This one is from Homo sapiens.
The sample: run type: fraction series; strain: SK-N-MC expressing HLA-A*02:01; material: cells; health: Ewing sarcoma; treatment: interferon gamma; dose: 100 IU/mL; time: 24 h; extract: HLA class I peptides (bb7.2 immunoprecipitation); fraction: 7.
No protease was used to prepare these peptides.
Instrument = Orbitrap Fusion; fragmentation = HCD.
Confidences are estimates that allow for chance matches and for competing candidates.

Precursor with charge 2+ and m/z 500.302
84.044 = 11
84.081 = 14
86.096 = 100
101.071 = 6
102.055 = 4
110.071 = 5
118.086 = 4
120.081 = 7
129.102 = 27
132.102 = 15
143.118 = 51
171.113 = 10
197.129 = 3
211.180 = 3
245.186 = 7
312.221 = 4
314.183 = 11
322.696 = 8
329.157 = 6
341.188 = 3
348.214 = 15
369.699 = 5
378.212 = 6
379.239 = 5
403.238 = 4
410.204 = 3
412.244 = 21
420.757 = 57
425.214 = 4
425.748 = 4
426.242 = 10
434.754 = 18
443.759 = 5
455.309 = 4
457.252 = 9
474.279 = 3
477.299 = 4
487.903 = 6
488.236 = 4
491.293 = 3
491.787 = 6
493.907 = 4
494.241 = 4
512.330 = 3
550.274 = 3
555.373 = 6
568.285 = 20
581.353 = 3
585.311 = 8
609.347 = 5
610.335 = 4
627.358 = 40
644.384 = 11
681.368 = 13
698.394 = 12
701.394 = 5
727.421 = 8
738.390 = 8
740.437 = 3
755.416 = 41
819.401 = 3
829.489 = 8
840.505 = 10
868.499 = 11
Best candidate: GLKRGDQLL
Probability: 60%
Could also be: GLKRGDQIL, probability 35%
I/L variants: identical fragment masses.
Assignments, taking the likeliest candidate:
84.044 → imm Q-17
84.081 → imm K-17
86.096 → imm L/I
101.071 → imm Q
132.102 → y1
143.118 → a2
171.113 → b2
245.186 → y2
314.183 → b6(2+)
329.157 → internal RGD
369.699 → b7-17(2+)
378.212 → b7(2+)
425.748 → b8-18(2+)
426.242 → b8-17(2+)
434.754 → b8(2+)
455.309 → b4
457.252 → internal KRGD
491.293 → parent-18(2+)
491.787 → parent-17(2+)
512.330 → b5
609.347 → b6-18
610.335 → b6-17
627.358 → b6
701.394 → y6
727.421 → a7
738.390 → b7-17
755.416 → b7
829.489 → y7
840.505 → a8
868.499 → b8